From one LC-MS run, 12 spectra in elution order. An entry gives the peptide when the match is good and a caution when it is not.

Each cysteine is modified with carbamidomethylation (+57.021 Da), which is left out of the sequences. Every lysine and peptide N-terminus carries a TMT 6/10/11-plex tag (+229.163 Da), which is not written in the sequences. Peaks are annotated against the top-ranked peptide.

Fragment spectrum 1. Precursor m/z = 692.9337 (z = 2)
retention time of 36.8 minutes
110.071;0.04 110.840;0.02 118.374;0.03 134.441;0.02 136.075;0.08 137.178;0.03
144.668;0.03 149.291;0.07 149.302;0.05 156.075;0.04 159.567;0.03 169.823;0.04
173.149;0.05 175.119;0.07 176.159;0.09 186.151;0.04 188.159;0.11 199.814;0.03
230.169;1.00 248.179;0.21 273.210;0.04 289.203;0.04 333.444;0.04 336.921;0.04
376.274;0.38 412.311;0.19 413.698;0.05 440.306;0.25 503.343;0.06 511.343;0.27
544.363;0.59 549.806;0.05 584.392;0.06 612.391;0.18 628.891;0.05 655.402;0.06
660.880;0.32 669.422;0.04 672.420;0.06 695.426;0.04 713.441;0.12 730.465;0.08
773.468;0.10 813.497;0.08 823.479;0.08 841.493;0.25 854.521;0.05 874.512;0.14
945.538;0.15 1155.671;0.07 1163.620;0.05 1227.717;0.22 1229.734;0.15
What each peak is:
ion	m/z
y1 +K	376.274
y3 +PA	544.363
y4 +Q	672.420
y5 +T	773.468
y6 +T	874.512
b2 +PL	440.306
b3 +A	511.343
b4 +T	612.391
b5 +T	713.441
b6 +Q	841.493
y4-NH3	655.402
b5-H2O	695.426
b6-H2O	823.479
a2	412.311
a4	584.392
a6	813.497
whole tag	230.169
Putative IDs:
- PLATTQPAK (confidence 99%)
Share of listed intensity explained: 60%

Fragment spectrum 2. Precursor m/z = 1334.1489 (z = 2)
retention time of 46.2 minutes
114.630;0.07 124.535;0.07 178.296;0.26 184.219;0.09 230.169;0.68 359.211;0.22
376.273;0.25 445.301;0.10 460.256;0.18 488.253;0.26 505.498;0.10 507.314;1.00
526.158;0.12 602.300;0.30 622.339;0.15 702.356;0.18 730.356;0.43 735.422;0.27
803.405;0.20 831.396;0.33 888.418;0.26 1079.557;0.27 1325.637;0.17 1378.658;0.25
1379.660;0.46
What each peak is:
ion	m/z
y1 +K	376.273
y2 +M	507.314
y3 +D	622.339
y4 +L	735.422
y7 +TQD	1079.557
y10 +PSD	1378.658
b1 +E	359.211
b2 +E	488.253
b3 +N	602.300
b4 +Q	730.356
b5 +T	831.396
b6 +G	888.418
a2	460.256
a4	702.356
a5	803.405
whole tag	230.169
y10 iso1	1379.660
Putative IDs:
- EENQTGPTTTPSDTQDLDMK via the M+1 peak (confidence 99%)
Share of listed intensity explained: 85% | Protein match: Paralemmin-1 (Palm, Q9Z0P4)

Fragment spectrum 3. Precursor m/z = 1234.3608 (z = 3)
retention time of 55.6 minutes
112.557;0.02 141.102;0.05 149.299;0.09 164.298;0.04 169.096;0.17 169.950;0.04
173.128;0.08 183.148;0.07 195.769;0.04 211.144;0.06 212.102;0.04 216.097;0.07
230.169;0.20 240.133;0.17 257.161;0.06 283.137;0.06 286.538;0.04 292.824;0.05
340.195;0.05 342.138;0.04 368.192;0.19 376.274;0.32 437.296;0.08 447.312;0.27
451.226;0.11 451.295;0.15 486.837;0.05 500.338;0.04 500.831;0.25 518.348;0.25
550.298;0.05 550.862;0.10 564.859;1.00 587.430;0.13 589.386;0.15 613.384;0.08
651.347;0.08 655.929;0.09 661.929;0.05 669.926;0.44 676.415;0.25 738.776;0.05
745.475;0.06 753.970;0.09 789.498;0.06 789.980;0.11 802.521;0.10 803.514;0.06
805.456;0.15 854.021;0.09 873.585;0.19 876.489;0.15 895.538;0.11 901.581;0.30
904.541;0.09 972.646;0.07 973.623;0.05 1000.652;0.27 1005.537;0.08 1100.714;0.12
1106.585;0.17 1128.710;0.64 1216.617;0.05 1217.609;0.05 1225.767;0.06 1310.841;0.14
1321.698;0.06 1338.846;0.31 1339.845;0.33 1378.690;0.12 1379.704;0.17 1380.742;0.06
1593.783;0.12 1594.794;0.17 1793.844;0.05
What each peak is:
ion	m/z
y1 +K	376.274
y2 +A	447.312
y3 +A	518.348
y4 +A	589.386
y5 +S	676.415
y6 +E	805.456
y7 +A	876.489
y8 +E	1005.537
y9 +T	1106.585
y12 +GSQ	1378.690
y14 +SQ	1593.783
b1 +K	587.430
b4 +GTG	802.521
b5 +V	901.581
b5^2+	451.295
b6 +V	1000.652
b6^2+	500.831
b7 +Q	1128.710
b7^2+	564.859
b8 +P	1225.767
b8^2+	613.384
b9 +L	1338.846
b9^2+	669.926
b11^2+ +PA	753.970
b12^2+ +A	789.498
y3-H2O	500.338
y10-NH3	1217.609
b14-NH3^2+	895.538
a5	873.585
a7	1100.714
internal PA-CO	141.102
internal PA	169.096
internal PL-CO	183.148
internal PL	211.144
internal SQ	216.097
internal PAA	240.133
internal PAAQ	368.192
whole tag	230.169
b9 iso1	1339.845
y12 iso1	1379.704
y14 iso1	1594.794
Putative IDs:
- KGTGVVQPLPAAQTVTVSQGSQTEAESAAAK via the M+2 peak (confidence 95%)
- KGTGVVQPLPAAQ(deam)TVTVSQGSQTEAESAAAK via the M+1 peak (confidence 5%)
A deamidated peptide is hard to tell from a heavier isotope of the unmodified one.
Share of listed intensity explained: 79%

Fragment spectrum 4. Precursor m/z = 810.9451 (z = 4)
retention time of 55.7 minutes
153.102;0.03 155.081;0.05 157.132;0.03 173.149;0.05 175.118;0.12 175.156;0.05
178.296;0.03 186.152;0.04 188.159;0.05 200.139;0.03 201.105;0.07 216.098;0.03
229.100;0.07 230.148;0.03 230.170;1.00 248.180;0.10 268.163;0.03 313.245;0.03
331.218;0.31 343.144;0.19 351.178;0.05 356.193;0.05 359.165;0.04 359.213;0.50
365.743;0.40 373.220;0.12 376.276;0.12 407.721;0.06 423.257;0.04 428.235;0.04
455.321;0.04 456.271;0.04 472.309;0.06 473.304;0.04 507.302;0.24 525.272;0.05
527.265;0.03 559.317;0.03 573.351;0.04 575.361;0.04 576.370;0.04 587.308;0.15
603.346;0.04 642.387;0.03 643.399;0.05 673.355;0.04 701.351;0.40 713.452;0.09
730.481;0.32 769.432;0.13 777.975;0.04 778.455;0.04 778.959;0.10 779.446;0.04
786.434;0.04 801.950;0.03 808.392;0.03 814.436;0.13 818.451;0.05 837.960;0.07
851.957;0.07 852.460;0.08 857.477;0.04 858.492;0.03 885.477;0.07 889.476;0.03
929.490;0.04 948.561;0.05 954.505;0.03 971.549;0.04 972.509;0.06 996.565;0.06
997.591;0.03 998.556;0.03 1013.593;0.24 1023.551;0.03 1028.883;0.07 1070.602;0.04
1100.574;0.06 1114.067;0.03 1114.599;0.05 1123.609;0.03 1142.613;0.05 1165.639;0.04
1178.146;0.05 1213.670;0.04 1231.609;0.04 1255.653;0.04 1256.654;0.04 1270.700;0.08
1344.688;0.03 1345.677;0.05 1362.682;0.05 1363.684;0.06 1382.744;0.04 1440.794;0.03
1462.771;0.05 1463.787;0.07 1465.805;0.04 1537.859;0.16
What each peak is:
ion	m/z
y1 +R	175.118
y3 +PT	373.220
y4 +K	730.481
y4^2+	365.743
y5^2+ +D	423.257
y7 +PA	1013.593
y7^2+	507.302
y9 +QE	1270.700
y11 +GI	1440.794
y12 +P	1537.859
y12^2+	769.432
y15^2+ +MNK	1070.602
y17^2+ +SQ	1178.146
y18^2+ +A	1213.670
b1 +E	359.213
b2 +P	456.271
b3 +M	587.308
b4 +N	701.351
b5 +L	814.436
b6 +A	885.477
b7 +S	972.509
b8 +Q	1100.574
b9 +M	1231.609
b11^2+ +NK	851.957
b19^2+	1255.653
y3-NH3	356.193
y4-NH3	713.452
y7-NH3	996.565
b7-H2O	954.505
a1	331.218
a3	559.317
a4	673.355
a6	857.477
internal PG	155.081
internal PM-CO	201.105
internal SQ	216.098
internal PM	229.100
internal PMN	343.144
internal KP	455.321
internal NK	472.309
internal PMNLA	527.265
internal MNK	603.346
whole tag	230.170
b11^2+ iso1	852.460
Putative IDs:
- EPMNLASQMNKPGIQEPADKPTR via the M+1 peak (confidence 99%)
Share of listed intensity explained: 70% | Protein match: Protein SCAI (Scai, Q8C8N2)

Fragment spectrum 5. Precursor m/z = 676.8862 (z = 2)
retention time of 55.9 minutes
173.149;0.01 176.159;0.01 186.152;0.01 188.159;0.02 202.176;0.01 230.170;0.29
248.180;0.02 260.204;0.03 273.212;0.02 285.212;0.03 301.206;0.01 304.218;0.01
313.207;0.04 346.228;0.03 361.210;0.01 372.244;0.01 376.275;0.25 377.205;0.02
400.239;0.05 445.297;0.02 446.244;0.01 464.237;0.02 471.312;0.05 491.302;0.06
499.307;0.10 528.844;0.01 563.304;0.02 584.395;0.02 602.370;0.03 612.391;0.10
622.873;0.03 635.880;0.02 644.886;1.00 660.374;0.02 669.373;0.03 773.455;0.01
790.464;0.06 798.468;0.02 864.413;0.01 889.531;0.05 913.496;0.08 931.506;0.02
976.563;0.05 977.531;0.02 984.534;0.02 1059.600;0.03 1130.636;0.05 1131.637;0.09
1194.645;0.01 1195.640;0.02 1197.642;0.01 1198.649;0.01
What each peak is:
ion	m/z
y1 +K	376.275
b1 +M	361.210
b6	864.413
whole tag	230.170
Putative IDs:
- MTMAAEIK (confidence 35%)
- M(ox)SVIWDK (confidence 25%)
More than one sequence is compatible with the scan.

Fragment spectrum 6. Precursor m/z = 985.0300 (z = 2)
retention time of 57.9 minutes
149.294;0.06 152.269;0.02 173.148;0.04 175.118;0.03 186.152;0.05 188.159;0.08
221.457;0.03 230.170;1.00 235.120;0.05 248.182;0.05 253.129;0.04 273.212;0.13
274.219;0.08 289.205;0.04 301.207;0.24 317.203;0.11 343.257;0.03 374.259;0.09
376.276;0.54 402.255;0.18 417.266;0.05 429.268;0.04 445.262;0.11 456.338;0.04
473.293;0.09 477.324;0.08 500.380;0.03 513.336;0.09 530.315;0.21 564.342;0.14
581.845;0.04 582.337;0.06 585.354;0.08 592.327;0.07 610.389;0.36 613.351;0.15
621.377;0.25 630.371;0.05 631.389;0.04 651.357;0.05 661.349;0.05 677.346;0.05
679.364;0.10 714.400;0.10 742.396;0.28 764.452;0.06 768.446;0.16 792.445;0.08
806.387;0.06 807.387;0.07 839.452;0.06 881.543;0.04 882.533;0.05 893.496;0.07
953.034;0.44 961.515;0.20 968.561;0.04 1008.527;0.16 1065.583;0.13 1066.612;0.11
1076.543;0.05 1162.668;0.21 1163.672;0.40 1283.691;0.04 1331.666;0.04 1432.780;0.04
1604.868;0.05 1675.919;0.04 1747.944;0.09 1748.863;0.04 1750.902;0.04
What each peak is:
ion	m/z
y1 +K	376.276
y2 +T	477.324
y4 +GS	621.377
y5 +F	768.446
y7 +SL	968.561
y9 +PP	1162.668
b1 +A	301.207
b2 +T	402.255
b3 +A	473.293
b4 +G	530.315
b5 +M(ox)	677.346
b6 +E	806.387
b5-CH4SO	613.351
b6-CH4SO	742.396
b7-CH4SO	839.452
b11-CH4SO	1283.691
a1	273.212
a2	374.259
whole tag	230.170
b6 iso1	807.387
y9 iso1	1163.672
Putative IDs:
- ATAGM(ox)EPPSLFGSTK via the M+1 peak (confidence 99%)
Share of listed intensity explained: 52% | Protein match: Nuclear pore complex protein Nup50 (Nup50, Q9JIH2)

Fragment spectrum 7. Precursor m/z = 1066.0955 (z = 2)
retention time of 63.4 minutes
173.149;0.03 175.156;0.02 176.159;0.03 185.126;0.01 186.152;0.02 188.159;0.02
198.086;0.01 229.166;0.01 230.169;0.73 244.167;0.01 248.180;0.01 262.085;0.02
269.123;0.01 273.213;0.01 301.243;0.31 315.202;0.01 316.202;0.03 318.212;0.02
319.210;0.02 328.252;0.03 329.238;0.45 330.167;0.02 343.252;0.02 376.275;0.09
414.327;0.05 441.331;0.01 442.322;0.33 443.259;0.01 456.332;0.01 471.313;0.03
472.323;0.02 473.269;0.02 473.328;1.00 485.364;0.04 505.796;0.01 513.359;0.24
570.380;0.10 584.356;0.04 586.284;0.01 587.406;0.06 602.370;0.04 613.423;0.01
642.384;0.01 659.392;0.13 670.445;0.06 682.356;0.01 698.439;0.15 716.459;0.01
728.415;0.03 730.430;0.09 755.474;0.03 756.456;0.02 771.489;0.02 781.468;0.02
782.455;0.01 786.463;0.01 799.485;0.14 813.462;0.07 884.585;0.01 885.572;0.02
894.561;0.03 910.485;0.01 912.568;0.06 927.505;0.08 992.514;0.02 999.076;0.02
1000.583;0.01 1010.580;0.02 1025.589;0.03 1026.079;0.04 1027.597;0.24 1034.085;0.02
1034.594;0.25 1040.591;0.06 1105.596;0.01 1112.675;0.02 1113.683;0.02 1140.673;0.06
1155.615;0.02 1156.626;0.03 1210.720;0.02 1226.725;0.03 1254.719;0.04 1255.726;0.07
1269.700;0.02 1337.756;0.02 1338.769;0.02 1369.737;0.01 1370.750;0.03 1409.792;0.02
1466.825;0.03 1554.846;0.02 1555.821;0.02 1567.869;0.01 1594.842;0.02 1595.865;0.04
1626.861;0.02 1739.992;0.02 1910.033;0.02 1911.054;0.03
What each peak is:
ion	m/z
y1 +K	376.275
y2 +P	473.328
y3 +E	602.370
y4 +G	659.392
y5 +A	730.430
b1 +V	329.238
b2 +L	442.322
b3 +A	513.359
b4 +G	570.380
b5 +Q	698.439
b6 +T	799.485
b7 +L	912.568
b8 +D	1027.597
b9 +I	1140.673
b10 +N	1254.719
y3-H2O	584.356
y6-CH4SO	813.462
y7-CH4SO	927.505
y8-CH4SO	1040.591
y9-CH4SO	1155.615
b6-H2O	781.468
b6-NH3	782.455
b7-H2O	894.561
b8-NH3	1010.580
b11-CH4SO	1337.756
a1	301.243
a2	414.327
a3	485.364
a5	670.445
a6	771.489
a10	1226.725
internal LA	185.126
internal NM(ox)	262.085
internal TLD	330.167
whole tag	230.169
y9-CH4SO iso1	1156.626
b11-CH4SO iso1	1338.769
Putative IDs:
- VLAGQTLDINM(ox)AGEPK (confidence 99%)
Share of listed intensity explained: 76%

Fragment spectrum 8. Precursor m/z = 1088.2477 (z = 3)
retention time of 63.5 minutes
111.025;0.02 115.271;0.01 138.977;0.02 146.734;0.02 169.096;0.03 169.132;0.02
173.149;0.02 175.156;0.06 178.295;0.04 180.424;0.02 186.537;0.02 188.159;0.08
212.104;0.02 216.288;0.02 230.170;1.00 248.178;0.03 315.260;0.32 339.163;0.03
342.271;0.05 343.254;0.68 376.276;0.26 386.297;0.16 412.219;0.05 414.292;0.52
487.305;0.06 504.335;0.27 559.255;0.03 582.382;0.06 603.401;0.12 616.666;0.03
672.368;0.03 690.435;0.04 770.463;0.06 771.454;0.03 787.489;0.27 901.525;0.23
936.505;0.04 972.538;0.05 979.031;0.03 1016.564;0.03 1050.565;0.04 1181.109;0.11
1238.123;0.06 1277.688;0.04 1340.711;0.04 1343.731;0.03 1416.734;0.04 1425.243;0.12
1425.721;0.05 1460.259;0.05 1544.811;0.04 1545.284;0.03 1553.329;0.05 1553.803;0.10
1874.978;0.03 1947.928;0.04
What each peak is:
ion	m/z
y1 +K	376.276
y2 +Q	504.335
y3 +V	603.401
y4 +S	690.435
y5 +P	787.489
y6 +N	901.525
y7 +D	1016.564
y26^2+	1460.259
b1 +L	343.254
b2 +A	414.292
b4 +PA	582.382
b6 +ST	770.463
b8 +MA	972.538
b11 +SQR	1343.731
b11^2+	672.368
b17^2+	936.505
b21^2+	1181.109
b22^2+ +N	1238.123
y2-NH3	487.305
a1	315.260
a2	386.297
internal AP	169.096
internal NP	212.104
internal PSVQ	412.219
internal PASTMA	559.255
whole tag	230.170
Putative IDs:
- LAPASTMASQRPVSSTGINFDNPSVQK via the M+1 peak (confidence 99%)
Share of listed intensity explained: 80% | Protein match: Nuclear receptor coactivator 5 (Ncoa5, Q91W39)

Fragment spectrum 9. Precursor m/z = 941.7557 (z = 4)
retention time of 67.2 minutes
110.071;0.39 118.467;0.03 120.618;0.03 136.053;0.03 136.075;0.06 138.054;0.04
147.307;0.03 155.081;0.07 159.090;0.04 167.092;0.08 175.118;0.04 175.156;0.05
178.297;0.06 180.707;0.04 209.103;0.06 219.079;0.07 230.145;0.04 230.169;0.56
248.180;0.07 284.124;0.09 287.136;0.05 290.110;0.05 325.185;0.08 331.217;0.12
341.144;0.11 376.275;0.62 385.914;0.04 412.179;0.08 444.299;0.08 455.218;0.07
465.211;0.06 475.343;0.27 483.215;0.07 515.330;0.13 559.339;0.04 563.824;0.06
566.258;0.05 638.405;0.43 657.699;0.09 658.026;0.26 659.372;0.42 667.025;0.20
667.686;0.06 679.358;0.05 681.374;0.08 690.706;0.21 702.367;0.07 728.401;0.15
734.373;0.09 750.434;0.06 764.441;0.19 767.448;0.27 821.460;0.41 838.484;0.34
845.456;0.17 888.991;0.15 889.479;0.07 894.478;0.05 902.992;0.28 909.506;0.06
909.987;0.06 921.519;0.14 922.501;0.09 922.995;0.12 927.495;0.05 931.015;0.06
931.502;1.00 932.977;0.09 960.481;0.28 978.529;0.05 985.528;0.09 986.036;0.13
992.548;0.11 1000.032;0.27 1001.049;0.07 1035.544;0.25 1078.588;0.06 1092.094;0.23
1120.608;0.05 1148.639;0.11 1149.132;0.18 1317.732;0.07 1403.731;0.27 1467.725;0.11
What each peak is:
ion	m/z
y1 +K	376.275
y2 +V	475.343
y3 +Y	638.405
y4 +E	767.448
y5 +A	838.484
y6 +M(ox)	985.528
y12	1467.725
y12^2+	734.373
b1 +T	331.217
b2 +L	444.299
b6	845.456
b7 +D	960.481
b8 +K	1317.732
b8^2+	659.372
b10^2+ +PL	764.441
b11^2+ +N	821.460
b12^2+ +Y	902.992
b13^2+ +G	931.502
b14^2+ +H	1000.032
b14^3+	667.025
b15^2+ +A	1035.544
b15^3+	690.706
b16^2+ +L	1092.094
b16^3+	728.401
b17^2+ +L	1148.639
y6-CH4SO	921.519
y12-CH4SO	1403.731
y12-CH4SO^2+	702.367
b12-NH3^2+	894.478
b13-H2O^2+	922.501
b13-NH3^2+	922.995
internal PG	155.081
internal HA	209.103
internal AM(ox)	219.079
internal PGE	284.124
internal ASQ	287.136
internal PLN	325.185
internal PGEG	341.144
internal PGEGA	412.179
internal PGEGAA	483.215
Imm-H	110.071
Imm-Y	136.075
whole tag	230.169
b17^2+ iso1	1149.132
Putative IDs:
- TLASQDDKPLNYGHALLPGEGAAM(ox)AEYVK via the M+1 peak (confidence 90%)
- TLASQDDKPLNYGHALLP(ox)GEGAAMAEYVK via the M+1 peak (confidence 5%)
The site of the modification is ambiguous.
Share of listed intensity explained: 78% | Protein match: NF-kappa-B-activating protein (Nkap, Q9D0F4)

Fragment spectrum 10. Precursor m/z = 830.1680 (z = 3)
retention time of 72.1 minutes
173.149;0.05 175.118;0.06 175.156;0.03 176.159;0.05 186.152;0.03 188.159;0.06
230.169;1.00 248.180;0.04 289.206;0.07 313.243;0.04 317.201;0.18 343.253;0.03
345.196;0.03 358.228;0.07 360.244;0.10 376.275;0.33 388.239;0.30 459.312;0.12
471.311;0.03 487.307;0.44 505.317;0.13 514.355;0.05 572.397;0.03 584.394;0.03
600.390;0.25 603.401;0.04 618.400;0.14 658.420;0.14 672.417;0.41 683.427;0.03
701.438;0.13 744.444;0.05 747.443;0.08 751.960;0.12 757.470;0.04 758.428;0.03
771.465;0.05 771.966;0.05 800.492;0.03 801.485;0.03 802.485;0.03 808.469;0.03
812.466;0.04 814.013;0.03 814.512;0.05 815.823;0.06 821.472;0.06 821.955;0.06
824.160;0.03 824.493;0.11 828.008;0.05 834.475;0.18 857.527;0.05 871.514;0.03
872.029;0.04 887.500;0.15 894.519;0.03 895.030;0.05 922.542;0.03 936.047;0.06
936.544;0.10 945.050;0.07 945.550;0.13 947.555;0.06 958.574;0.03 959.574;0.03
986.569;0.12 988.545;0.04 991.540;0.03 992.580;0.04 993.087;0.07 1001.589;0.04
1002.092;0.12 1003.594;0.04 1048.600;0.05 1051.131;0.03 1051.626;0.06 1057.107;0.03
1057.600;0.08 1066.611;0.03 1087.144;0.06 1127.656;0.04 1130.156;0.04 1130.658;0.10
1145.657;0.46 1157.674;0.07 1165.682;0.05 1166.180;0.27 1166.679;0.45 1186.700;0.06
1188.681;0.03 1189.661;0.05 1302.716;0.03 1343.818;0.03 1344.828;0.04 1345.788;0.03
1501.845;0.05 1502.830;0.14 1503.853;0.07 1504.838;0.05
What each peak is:
ion	m/z
y1 +K	376.275
y2 +E	505.317
y3 +L	618.400
y4 +E	747.443
y5 +S	834.475
y6 +L	947.555
y7 +T	1048.600
y8 +P	1145.657
y9^2+ +K	751.960
y12^2+ +EGV	894.519
y13^2+ +T	945.050
y14^2+ +I	1001.589
y15^2+ +V	1051.131
b1 +S	317.201
b2 +A	388.239
b3 +V	487.307
b4 +I	600.390
b5 +T	701.438
b7 +EG	887.500
b8 +V	986.569
b9 +K	1343.818
b9^2+	672.417
b11^2+ +PT	771.465
b12^2+ +L	828.008
b14^2+ +SE	936.047
b15^2+ +L	992.580
b16^2+ +E	1057.107
y8-H2O	1127.656
y13-NH3^2+	936.544
y14-NH3^2+	993.087
b5-H2O	683.427
b6-H2O	812.466
a1	289.206
a2	360.244
a3	459.312
a4	572.397
a8	958.574
prec-H2O^3+	824.160
prec-NH3^3+	824.493
internal GVK	514.355
whole tag	230.169
b11^2+ iso1	771.966
y13^2+ iso1	945.550
y15^2+ iso1	1051.626
b9 iso1	1344.828
Putative IDs:
- SAVITEGVKPTLSELEK (confidence 99%)
Share of listed intensity explained: 64%

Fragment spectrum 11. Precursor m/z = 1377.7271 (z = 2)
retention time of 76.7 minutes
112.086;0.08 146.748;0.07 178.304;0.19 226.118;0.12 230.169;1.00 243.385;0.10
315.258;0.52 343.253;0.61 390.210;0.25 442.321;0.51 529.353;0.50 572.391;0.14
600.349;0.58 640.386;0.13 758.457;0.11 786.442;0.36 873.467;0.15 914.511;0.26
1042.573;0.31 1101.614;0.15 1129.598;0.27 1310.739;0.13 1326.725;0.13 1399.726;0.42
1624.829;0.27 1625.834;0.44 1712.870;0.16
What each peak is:
ion	m/z
y4	390.210
y6 +PI	600.349
y8 +SW	873.467
y14	1399.726
y16 +PQ	1624.829
b1 +I	343.253
b2 +V	442.321
b3 +S	529.353
b6 +AGE	786.442
b7 +Q	914.511
b8 +Q	1042.573
b9 +S	1129.598
a1	315.258
a6	758.457
a9	1101.614
internal PQ	226.118
Imm-R-NH3	112.086
whole tag	230.169
y16 iso1	1625.834
Putative IDs:
- IVSAGEQQSPQPASSALSWPITGGR via the M+1 peak (confidence 90%)
Share of listed intensity explained: 87% | Protein match: Lethal(2) giant larvae protein homolog 1 (Llgl1, Q80Y17)

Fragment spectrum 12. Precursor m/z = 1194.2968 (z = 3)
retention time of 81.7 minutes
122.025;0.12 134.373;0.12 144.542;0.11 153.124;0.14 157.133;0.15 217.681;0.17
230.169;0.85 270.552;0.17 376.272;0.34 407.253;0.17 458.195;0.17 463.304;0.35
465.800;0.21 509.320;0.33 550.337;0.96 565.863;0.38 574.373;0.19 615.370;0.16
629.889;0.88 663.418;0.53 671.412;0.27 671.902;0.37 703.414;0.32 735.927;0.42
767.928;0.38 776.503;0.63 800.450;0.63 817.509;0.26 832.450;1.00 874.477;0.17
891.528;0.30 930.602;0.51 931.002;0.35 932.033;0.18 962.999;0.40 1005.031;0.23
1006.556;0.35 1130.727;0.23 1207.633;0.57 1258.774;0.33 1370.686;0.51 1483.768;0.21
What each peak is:
ion	m/z
y1 +K	376.272
y2 +S	463.304
y3 +S	550.337
y4 +L	663.418
y5 +L	776.503
y6 +D	891.528
y7 +D	1006.556
y9 +SN	1207.633
y10 +Y	1370.686
y11 +I	1483.768
b3 +KET	817.509
b4 +I	930.602
b4^2+	465.800
b5^2+ +S	509.320
b6 +L	1130.727
b6^2+	565.863
b7 +Q	1258.774
b7^2+	629.889
b8^2+ +M(ox)	703.414
b9^2+ +E	767.928
b10^2+ +E	832.450
b12^2+ +FN	962.999
b13-NH3^2+	1005.031
whole tag	230.169
Putative IDs:
- KETISLQM(ox)EEFNTAIYSNDDLLSSK via the M+1 peak (confidence 99%)
Share of listed intensity explained: 73% | Protein match: Reticulon-4 (Rtn4, Q99P72)

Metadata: Organisms in this study: Homo sapiens and Mus musculus. The study identifies ubiquitination substrates of the E3 ligase TRIM2 with ubiquitin-specific proximity labelling and TMT proteomics in transfected HEK293-T cells, maps TMEM106B ubiquitination sites and interactors, and profiles the full proteome of wild type versus TRIM2/TRIM3 double knockout mouse stem cell-derived neurons. Conditions of this sample: method: TMT isobaric labelling, high pH reversed-phase fractionation, nanoLC-MS/MS DDA; fraction: fraction 3. Enzymatic digestion was performed using trypsin. Frag. method: HCD.